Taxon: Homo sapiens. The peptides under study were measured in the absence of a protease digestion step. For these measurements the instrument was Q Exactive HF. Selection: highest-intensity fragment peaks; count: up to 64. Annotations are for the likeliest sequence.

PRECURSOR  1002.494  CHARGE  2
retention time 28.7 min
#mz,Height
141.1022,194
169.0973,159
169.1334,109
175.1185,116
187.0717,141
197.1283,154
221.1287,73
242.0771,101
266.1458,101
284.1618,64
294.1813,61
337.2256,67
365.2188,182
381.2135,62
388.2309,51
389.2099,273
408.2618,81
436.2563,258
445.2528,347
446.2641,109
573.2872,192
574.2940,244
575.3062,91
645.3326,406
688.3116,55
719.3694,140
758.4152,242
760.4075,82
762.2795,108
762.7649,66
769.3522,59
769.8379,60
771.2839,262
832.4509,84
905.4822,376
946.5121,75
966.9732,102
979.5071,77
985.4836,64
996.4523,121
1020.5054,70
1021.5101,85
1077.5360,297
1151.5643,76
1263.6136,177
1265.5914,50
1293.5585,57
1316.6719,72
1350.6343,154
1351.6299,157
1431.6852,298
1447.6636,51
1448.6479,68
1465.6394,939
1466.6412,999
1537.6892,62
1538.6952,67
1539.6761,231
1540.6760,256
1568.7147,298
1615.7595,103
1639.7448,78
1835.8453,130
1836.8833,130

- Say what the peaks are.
  389.2099: y4
573.2872: y6 +PS
688.3116: y7 +D
1568.7147: y14
1639.7448: y15 +A
966.9732: y18^2 +PPV
169.0973: b2 +AP
266.1458: b3 +P
365.2188: b4 +V
436.2563: b5 +A
946.5121: b9
1316.6719: b12 +PSW
1431.6852: b13 +D
1615.7595: b15 +PS
141.1022: a2
408.2618: a5
284.1618: internal-SPV
294.1813: internal-PPV
381.2135: internal-PSPV

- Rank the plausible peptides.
  APPVAPERQPSWDPSPVSS
Conf.: 99%

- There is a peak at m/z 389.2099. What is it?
  At m/z 389.2099 the ion is y4, which denotes the last 4 residues (PVSS), charge 1+.

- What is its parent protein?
  Reticulon-4 (RTN4, Q9NQC3), residues 97 to 115.